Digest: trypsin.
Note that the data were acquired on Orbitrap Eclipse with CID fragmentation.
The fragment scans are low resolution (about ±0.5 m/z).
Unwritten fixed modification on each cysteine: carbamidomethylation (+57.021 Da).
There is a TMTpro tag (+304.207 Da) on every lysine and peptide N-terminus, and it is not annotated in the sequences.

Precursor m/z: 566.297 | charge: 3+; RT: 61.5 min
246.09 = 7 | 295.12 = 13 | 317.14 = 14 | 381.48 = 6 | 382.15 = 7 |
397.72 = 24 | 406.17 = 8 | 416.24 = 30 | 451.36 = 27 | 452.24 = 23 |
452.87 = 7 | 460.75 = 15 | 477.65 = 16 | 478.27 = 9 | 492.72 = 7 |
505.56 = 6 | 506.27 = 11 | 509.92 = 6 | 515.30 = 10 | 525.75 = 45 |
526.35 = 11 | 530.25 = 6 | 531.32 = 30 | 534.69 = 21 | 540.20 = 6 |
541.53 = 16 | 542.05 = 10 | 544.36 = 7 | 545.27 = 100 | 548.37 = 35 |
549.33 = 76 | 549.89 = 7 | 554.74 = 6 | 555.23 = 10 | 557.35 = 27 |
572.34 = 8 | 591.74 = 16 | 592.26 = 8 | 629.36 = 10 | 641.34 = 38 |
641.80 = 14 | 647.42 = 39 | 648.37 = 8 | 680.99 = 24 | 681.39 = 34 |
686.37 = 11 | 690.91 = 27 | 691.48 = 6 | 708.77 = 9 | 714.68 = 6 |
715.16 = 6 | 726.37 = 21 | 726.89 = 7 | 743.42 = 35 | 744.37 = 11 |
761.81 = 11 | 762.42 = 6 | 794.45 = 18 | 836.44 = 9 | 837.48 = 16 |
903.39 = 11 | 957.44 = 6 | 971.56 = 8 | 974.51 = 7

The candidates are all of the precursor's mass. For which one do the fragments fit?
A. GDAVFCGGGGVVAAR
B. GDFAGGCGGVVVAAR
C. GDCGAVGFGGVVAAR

A, namely GDAVFCGGGGVVAAR.

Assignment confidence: high
Explained peaks:
- 525.75: y11 2+
- 647.42: b4
- 641.34: b11 2+
- 548.37: b3
- 743.42: y9
- 416.24: y4
- 690.91: b12 2+
- 726.37: b13 2+ or y9-NH3
- 534.69: b8 2+
- 794.45: b5
- 591.74: b10 2+
- 317.14: y3
- 903.39: y10
- 744.37: y9 M+1
- 686.37: y8
- 506.27: b7 2+
- 761.81: b14 2+
- 629.36: y7
- 515.30: y5
- 648.37: b4 M+1
- 572.34: y6
- 246.09: y2
- 530.25: b3-H2O